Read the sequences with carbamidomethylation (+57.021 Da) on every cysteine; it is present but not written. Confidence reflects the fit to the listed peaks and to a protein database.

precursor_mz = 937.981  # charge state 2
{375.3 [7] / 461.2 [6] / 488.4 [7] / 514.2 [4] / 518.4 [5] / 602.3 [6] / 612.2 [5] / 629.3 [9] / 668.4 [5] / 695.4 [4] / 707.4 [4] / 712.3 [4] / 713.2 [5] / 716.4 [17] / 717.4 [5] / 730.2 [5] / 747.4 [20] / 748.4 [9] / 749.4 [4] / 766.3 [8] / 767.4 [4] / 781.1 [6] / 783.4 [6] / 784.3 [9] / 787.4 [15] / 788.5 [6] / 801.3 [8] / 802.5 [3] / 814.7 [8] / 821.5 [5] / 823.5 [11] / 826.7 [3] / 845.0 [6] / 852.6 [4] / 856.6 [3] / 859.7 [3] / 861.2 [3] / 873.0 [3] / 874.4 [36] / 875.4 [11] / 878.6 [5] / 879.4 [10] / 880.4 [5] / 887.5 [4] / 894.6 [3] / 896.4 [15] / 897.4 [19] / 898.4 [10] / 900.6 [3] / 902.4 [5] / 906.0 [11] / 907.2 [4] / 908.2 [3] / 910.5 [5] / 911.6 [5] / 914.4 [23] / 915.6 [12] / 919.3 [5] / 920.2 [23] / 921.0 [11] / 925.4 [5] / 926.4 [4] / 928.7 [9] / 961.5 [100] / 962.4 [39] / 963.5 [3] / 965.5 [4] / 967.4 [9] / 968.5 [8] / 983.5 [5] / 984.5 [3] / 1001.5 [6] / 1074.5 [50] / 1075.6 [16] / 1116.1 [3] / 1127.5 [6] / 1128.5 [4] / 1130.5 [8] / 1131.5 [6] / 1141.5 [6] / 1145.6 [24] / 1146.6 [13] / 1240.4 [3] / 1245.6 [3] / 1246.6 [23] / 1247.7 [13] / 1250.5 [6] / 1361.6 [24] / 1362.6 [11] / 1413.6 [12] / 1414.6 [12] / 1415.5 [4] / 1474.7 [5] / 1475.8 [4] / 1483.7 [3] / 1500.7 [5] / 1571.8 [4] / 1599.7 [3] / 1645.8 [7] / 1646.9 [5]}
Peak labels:
375.3  y3 +VTR
488.4  y4 +L
602.3  y5 +N
716.4  y6 +N
787.4  y7 +A
874.4  y8 +S
961.5  y9 +S
1074.5  y10 +I
1145.6  y11 +A
1246.6  y12 +T
1361.6  y13 +D
1474.7  y14 +L
1645.8  y16 +GN
823.5  y16++
887.5  y17++ +Q
514.2  b5
629.3  b6 +D
801.3  b8 +TA
914.4  b9 +I
1001.5  b10 +S
1500.7  b15
1599.7  b16 +V
1127.5  y11-H2O
612.2  b6-NH3
712.3  b7-H2O
713.2  b7-NH3
783.4  b8-H2O
784.3  b8-NH3
896.4  b9-H2O
897.4  b9-NH3
1141.5  b12-H2O
1483.7  b15-NH3
1245.6  a13
928.7  precursor-H2O++
717.4  y6 13C
788.5  y7 13C
802.5  b8 13C
875.4  y8 13C
898.4  b9-NH3 13C
915.6  b9 13C
962.4  y9 13C
1075.6  y10 13C
1146.6  y11 13C
1247.7  y12 13C
1362.6  y13 13C
1475.8  y14 13C
1646.9  y16 13C
Candidates, best first:
1. TQGNLDTAISSANNLVTR - 0.99
Molecular formula: C76H131N25O30
Share of listed intensity explained: 66%
Cleavages seen: 15 of 17
Residues the ladder does not order: G3-N4, T17-R18

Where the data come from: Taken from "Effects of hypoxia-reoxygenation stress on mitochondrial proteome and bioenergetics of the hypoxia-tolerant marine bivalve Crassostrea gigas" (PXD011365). The sample comes from Magallana gigas. The sample: material: gill mitochondria; extract: phosphoprotein-enriched mitochondrial proteins. Digestion: trypsin. Fragmentation used: CID. Expect fragment mass errors of up to 0.5 m/z.